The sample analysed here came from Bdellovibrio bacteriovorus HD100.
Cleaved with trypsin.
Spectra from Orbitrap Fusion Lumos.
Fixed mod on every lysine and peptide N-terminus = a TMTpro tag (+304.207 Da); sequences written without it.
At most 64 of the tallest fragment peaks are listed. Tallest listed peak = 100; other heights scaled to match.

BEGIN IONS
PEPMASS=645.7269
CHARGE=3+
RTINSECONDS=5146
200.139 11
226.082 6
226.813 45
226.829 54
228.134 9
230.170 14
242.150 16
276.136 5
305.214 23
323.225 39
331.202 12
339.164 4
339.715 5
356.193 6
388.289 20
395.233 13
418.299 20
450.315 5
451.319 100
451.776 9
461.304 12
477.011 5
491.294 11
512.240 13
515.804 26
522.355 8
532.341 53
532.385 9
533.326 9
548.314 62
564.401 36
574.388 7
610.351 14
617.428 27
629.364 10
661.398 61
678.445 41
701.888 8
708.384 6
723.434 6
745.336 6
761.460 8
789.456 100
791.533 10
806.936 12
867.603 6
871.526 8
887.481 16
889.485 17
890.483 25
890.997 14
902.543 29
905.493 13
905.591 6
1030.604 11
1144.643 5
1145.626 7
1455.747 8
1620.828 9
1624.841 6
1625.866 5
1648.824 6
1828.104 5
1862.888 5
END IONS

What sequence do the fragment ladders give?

Neutral mass 1934.159 Da (precursor m/z 645.7269, 3+).

y-ion ladder, read starting at the C-terminus, from H2O plus a proton (19.018):
y1 451.319: +432.301 = K(+304.21)
y2 564.401: +113.082 = L/I
y3 678.445: +114.044 = N
y4 791.533: +113.088 = L/I
Delta mass, final y ion to intact peptide (MH+): 1143.63 = an open gap

b series | from N-terminus | start H+ (1.007):
b1 491.294: +490.287 = W with the terminal +304.21
b2 548.314: +57.020 = G
b3 661.398: +113.084 = L/I
b4 789.456: +128.058 = Q
b5 902.543: +113.087 = L/I
b6 1030.604: +128.061 = Q
b7 1144.643: +114.039 = N

Match = WGLQLQNLNLK, mass (calc.) = 1934.160 Da. The ladders do not distinguish L from I.

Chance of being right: 95%
Fragment annotation: 200.14 int. NL-CO, 228.13 int. NL, 242.15 int. LQ, 305.21 cleaved tag, 356.19 int. LQN, 451.32 y1, 491.29 b1, 548.31 b2, 564.40 y2, 661.40 b3, 678.45 y3, 761.46 a4, 789.46 b4, 791.53 y4, 902.54 b5, 1030.60 b6, 1144.64 b7